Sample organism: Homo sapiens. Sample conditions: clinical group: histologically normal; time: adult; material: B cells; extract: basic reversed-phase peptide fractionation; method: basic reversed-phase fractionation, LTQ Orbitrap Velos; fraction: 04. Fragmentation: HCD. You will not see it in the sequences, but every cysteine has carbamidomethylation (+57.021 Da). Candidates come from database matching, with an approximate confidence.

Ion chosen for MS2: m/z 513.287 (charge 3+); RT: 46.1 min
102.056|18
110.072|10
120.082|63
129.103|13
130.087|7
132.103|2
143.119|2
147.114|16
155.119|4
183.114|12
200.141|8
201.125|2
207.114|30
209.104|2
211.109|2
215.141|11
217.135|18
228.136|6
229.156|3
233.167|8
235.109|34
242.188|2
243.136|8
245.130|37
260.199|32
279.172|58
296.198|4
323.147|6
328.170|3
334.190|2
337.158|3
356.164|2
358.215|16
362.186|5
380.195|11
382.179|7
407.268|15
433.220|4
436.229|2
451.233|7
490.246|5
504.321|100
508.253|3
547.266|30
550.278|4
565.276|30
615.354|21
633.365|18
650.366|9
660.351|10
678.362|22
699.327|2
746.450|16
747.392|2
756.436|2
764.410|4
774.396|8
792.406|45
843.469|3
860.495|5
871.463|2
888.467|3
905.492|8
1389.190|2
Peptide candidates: {"EIHAGGLNLEPFLK": "99%"}
Elemental formula: C71H112N18O20
Theoretical neutral mass: 1536.8300 Da
Bond coverage: 12 of 13
Taxon: Homo sapiens
Fragment ions: a1 (102.06) | immonium H (110.07) | immonium F (120.08) | y1-H2O (129.10) | y1-NH3 (130.09) | y1 (147.11) | internal LN-CO (200.14) | internal HA (209.10) | a2 (215.14) | internal PF-CO (217.14) | internal LN (228.14) | y2-H2O (242.19) | b2 (243.14) | internal PF (245.13) | y2 (260.20) | internal HAGG (323.15) | internal PFL (358.22) | b3-H2O (362.19) | b3 (380.20) | y3 (407.27) | b4-H2O (433.22) | b4 (451.23) | b5-H2O (490.25) | y4 (504.32) | b5 (508.25) | b6-H2O (547.27) | b6 (565.28) | y5-H2O (615.35) | y5 (633.37) | a7 (650.37) | b7-H2O (660.35) | b7 (678.36) | y6 (746.45) | a8 (764.41) | b8-H2O (774.40) | b8 (792.41) | y7-NH3 (843.47) | y7 (860.50) | b9-NH3 (888.47) | b9 (905.49)